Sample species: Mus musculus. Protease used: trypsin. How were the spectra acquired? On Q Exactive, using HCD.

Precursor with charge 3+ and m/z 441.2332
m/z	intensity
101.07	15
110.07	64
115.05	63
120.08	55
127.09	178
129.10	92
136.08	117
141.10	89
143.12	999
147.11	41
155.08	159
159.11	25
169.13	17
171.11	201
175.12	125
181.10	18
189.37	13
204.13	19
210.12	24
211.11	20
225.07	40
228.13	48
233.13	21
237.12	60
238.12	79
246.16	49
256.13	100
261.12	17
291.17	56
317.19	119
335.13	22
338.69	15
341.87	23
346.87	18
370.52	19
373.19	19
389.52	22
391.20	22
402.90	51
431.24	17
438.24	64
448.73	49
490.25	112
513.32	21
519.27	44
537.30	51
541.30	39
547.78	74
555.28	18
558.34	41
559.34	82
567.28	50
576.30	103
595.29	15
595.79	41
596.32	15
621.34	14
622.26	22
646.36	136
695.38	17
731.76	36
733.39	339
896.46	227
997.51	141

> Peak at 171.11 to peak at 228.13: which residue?
The gap amounts to 57.02; the matching residue is glycine (G) at residue mass 57.02.

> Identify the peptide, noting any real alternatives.
GIGPTYSSK[GG]AAR (almost certain, 99%)

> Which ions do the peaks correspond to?
* 127.09 = internal GP-CO
* 136.08 = imm Y
* 143.12 = a2
* 155.08 = internal GP
* 171.11 = b2
* 175.12 = y1
* 210.12 = b3-H2O
* 228.13 = b3
* 238.12 = internal GPT-H2O
* 246.16 = y2
* 256.13 = internal GPT
* 317.19 = y3
* 448.73 = y7^2
* 490.25 = y8-H2O^2
* 547.78 = y9^2
* 567.28 = y10-H2O^2
* 576.30 = y10^2
* 646.36 = y5
* 733.39 = y6
* 896.46 = y7
* 997.51 = y8

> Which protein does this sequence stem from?
Adenylosuccinate synthetase isozyme 1 (Adss1, P28650), residues 166 to 177.

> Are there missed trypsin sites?
None present.

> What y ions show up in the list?
y1, y2, y3, y5, y6, y7, y8, y9 and y10.